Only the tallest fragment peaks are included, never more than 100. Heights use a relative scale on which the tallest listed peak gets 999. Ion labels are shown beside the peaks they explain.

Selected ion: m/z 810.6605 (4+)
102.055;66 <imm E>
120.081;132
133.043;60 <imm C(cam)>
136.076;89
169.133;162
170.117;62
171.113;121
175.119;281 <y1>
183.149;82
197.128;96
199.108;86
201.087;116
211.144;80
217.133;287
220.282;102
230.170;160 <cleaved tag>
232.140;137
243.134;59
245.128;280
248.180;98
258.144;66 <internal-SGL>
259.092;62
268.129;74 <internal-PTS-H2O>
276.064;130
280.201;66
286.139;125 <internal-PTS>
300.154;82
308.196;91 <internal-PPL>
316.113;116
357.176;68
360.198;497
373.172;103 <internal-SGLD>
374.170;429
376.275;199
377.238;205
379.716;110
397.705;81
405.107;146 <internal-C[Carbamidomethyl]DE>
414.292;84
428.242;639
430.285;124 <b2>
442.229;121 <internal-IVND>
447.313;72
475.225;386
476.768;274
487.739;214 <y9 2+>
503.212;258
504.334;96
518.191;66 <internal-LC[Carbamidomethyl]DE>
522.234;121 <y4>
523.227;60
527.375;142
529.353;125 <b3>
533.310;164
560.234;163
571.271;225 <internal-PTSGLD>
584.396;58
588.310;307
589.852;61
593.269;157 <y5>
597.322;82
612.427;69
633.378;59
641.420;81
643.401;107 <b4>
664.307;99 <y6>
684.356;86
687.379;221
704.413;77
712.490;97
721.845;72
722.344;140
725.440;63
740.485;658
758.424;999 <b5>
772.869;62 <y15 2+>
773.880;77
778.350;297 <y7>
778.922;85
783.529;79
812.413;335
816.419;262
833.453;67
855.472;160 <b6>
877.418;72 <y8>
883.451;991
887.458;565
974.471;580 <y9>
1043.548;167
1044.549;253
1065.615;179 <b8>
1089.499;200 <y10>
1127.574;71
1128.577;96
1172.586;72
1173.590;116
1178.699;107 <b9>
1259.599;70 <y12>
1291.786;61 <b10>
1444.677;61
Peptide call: [TMT6plex]-SIVNDPPLLLC[Carbamidomethyl]DEPTSGLDPVNAATMDR (high, 99%)
Error: +2.4 ppm; Intensity explained: 31%; Bond coverage: 18 of 27; Residues the ladder does not order: S1-I2, P7-L8, C11-E13, P14-S16, G17-L18, T25-D27
Looks chimeric with: [TMT6plex]-FYGSQAPFEEGVAEVLDQGR [z=3] - 232.140: y2; 360.198: y3; 475.225: y4; 588.310: y5; 597.322: b3; 684.356: b4; 687.379: y6; 812.413: b5; 816.419: y7; 883.451: b6; 887.458: y8; 1043.548: y10; 1127.574: b8; 1172.586: y11

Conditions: Taxonomy: Oceanidesulfovibrio marinus. The sample: run type: fraction series; strain: CS1; material: cells. Digestion was done with trypsin. The fragmentation method was HCD, and the measurements were made on Q Exactive Plus.